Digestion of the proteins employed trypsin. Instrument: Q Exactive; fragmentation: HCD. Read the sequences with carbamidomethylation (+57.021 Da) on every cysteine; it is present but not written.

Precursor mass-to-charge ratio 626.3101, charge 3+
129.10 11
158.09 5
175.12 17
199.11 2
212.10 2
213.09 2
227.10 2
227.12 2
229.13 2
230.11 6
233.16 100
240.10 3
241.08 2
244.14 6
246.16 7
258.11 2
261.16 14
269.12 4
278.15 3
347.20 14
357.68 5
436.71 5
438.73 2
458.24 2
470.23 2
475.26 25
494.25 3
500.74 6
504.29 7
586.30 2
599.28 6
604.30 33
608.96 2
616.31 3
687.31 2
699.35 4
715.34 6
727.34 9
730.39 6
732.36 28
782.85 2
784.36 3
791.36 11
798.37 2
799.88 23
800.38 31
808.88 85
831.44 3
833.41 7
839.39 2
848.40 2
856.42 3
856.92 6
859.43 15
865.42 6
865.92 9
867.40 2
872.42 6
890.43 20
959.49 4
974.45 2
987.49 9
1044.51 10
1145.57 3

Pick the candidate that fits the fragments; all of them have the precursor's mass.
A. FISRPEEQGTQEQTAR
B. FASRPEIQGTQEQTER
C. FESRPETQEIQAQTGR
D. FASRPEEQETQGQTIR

Answer: A
Matched ions (b and y): 18 for A, 2 for B, 2 for C and 2 for D.

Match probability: 0.99
Peak identities:
| m/z | ion |
|---|---|
| 175.12 | y1 |
| 246.16 | y2 |
| 347.20 | y3 |
| 475.26 | y4 |
| 604.30 | y5 |
| 732.36 | y6 |
| 833.41 | y7 |
| 890.43 | y8 |
| 687.31 | y12++ |
| 808.88 | y14++ |
| 865.42 | y15++ |
| 261.16 | b2 |
| 504.29 | b4 |
| 730.39 | b6 |
| 859.43 | b7 |
| 987.49 | b8 |
| 494.25 | b8++ |
| 1044.51 | b9 |
| 158.09 | y1-NH3 |
| 229.13 | y2-NH3 |
| 458.24 | y4-NH3 |
| 586.30 | y5-H2O |
| 715.34 | y6-NH3 |
| 357.68 | y6-H2O++ |
| 872.42 | y8-H2O |
| 436.71 | y8-H2O++ |
| 500.74 | y9-H2O++ |
| 799.88 | y14-H2O++ |
| 800.38 | y14-NH3++ |
| 856.42 | y15-H2O++ |
| 856.92 | y15-NH3++ |
| 233.16 | a2 |
| 831.44 | a7 |
| 959.49 | a8 |
| 199.11 | int. PE-CO |
| 212.10 | int. TQ-H2O |
| 227.10 | int. PE |
| 230.11 | int. TQ |
| 240.10 | int. EQ-H2O |
| 244.14 | int. SR |
| 258.11 | int. EQ |
| 470.23 | int. SRPE |
| 865.92 | y15++ isotope |